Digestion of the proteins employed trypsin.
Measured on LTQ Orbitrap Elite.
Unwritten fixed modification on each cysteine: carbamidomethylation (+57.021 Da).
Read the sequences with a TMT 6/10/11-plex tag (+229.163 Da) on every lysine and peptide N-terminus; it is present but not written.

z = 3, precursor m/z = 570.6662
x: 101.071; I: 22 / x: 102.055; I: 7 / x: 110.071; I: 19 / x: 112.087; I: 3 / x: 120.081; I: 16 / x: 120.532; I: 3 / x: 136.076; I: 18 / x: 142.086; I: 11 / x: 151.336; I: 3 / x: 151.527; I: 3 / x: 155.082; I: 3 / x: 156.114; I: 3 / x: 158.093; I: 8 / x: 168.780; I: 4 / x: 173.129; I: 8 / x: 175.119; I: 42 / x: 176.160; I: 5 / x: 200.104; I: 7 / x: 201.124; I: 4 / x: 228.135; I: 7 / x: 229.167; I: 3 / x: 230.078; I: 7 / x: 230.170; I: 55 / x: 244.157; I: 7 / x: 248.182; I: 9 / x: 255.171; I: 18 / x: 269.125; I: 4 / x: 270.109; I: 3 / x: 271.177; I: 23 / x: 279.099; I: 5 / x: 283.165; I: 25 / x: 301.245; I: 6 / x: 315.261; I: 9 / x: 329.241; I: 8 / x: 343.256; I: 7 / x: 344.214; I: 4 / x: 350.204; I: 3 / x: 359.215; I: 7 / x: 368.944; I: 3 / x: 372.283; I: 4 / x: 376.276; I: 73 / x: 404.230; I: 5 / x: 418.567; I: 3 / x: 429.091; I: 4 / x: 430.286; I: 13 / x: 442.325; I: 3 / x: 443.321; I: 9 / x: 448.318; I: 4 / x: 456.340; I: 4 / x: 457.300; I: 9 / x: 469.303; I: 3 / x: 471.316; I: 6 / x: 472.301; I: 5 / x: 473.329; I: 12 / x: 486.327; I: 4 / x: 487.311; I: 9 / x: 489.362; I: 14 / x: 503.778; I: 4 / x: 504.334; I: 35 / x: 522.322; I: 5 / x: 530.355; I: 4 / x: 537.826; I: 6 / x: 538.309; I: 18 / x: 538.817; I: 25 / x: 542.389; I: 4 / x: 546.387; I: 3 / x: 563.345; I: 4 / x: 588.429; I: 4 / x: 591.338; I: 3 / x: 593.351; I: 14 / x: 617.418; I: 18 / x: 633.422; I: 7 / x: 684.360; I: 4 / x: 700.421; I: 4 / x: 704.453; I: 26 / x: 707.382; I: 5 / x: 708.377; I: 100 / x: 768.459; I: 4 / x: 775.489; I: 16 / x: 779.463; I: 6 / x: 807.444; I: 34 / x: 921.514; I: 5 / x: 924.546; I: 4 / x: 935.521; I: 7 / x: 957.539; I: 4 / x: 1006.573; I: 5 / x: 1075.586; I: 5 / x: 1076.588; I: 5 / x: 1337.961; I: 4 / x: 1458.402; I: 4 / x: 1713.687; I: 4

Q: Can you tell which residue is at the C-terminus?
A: Lysine [K].

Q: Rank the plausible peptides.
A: VTYDVQASLQK
Posterior probability: 99%

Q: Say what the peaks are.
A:
immonium Q	101.071
immonium Y	136.076
cleaved tag	230.170
y2-NH3^2	244.157
a1	301.245
b1	329.241
y4-NH3^2	344.214
y1	376.276
b2	430.286
y2-H2O	486.327
y2-NH3	487.311
y2	504.334
b3	593.351
y3	617.418
y4	704.453
b4	708.377
y5	775.489
b5	807.444